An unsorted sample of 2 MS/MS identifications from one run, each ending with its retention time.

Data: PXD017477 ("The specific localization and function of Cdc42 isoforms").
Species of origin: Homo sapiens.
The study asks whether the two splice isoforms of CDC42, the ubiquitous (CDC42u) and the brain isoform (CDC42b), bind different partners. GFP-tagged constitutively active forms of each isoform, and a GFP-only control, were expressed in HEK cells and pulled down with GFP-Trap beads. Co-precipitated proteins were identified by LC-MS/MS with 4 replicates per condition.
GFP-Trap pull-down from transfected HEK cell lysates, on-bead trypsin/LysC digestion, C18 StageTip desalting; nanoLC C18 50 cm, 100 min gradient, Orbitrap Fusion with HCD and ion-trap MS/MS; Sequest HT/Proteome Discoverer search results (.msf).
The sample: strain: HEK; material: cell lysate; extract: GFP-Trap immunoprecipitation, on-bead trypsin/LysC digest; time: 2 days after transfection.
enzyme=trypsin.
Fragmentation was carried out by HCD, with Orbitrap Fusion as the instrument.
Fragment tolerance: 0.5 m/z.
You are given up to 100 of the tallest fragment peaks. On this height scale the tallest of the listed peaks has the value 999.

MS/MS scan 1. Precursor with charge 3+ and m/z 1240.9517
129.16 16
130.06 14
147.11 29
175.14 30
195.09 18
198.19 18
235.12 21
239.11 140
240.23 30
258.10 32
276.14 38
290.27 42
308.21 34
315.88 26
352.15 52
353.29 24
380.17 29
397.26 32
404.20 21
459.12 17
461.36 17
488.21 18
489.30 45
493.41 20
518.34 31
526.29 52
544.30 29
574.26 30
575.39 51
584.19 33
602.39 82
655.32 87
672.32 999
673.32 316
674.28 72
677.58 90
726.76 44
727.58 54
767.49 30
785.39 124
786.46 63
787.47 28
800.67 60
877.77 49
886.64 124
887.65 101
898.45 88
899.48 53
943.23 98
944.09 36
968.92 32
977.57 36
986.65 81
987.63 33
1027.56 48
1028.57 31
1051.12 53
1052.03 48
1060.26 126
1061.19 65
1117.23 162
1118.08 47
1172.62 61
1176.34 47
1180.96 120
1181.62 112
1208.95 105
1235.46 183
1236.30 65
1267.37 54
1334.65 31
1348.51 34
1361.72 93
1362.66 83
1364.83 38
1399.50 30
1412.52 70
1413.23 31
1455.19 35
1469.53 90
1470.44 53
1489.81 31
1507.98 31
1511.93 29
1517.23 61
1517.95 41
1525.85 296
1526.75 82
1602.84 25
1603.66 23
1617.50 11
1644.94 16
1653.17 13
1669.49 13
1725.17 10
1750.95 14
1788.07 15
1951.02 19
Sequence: HTIHIGKEGQHDVFGDISFLQGNYELLPGNQEK [0.99]
Ion assignments: [(147.11, "y1"), (276.14, "y2"), (404.20, "y3"), (518.34, "y4"), (575.39, "y5"), (672.32, "y6"), (785.39, "y7"), (898.45, "y8"), (1027.56, "y9"), (1361.72, "y12"), (1489.81, "y13"), (1602.84, "y14"), (239.11, "b2"), (352.15, "b3"), (489.30, "b4"), (602.39, "b5"), (677.58, "b12²⁺"), (886.64, "b16²⁺"), (943.23, "b17²⁺"), (986.65, "b18²⁺"), (1060.26, "b19²⁺"), (1180.96, "b21²⁺"), (1208.95, "b22²⁺"), (258.10, "y2-H2O"), (655.32, "y6-NH3"), (767.49, "y7-H2O"), (1172.62, "y10-H2O"), (977.57, "b18-H2O²⁺"), (1051.12, "b19-H2O²⁺"), (673.32, "y6 13C"), (786.46, "y7 13C"), (1028.57, "y9 13C"), (1362.66, "y12 13C"), (1603.66, "y14 13C")]
tR = 71.2 min

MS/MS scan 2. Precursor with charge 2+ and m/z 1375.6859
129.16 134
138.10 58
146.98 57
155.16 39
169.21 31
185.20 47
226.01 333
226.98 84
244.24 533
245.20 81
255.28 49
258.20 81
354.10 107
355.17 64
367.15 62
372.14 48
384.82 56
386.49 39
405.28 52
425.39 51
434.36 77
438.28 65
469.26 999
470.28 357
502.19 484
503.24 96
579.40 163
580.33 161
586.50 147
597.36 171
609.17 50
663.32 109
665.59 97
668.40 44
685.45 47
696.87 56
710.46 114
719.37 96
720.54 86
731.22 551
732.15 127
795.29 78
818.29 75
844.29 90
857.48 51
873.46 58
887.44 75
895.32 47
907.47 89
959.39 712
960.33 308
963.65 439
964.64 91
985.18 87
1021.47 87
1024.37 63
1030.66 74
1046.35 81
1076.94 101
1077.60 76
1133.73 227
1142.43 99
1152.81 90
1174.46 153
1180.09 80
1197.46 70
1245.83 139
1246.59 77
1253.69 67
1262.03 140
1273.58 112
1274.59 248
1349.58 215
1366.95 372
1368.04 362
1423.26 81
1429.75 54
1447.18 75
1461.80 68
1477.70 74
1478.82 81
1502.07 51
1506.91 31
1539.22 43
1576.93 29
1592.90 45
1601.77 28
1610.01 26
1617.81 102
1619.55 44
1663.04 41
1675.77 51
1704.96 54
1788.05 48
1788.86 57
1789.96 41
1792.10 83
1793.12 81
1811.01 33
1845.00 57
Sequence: TREDNDLDSQVSQEGLGPVLQPQPK [0.99]
Ion assignments: [(146.98, "y1"), (244.24, "y2"), (372.14, "y3"), (469.26, "y4"), (597.36, "y5"), (710.46, "y6"), (963.65, "y9"), (1133.73, "y11"), (1477.70, "y14"), (1576.93, "y15"), (1704.96, "y16"), (1792.10, "y17"), (258.20, "b2"), (502.19, "b4"), (731.22, "b6"), (844.29, "b7"), (959.39, "b8"), (1046.35, "b9"), (1174.46, "b10"), (1273.58, "b11"), (1617.81, "b14"), (129.16, "y1-H2O"), (579.40, "y5-H2O"), (1366.95, "p-H2O²⁺"), (470.28, "y4 13C"), (503.24, "b4 13C"), (732.15, "b6 13C"), (960.33, "b8 13C"), (964.64, "y9 13C"), (1478.82, "y14 13C"), (1793.12, "y17 13C")]
tR = 56.4 min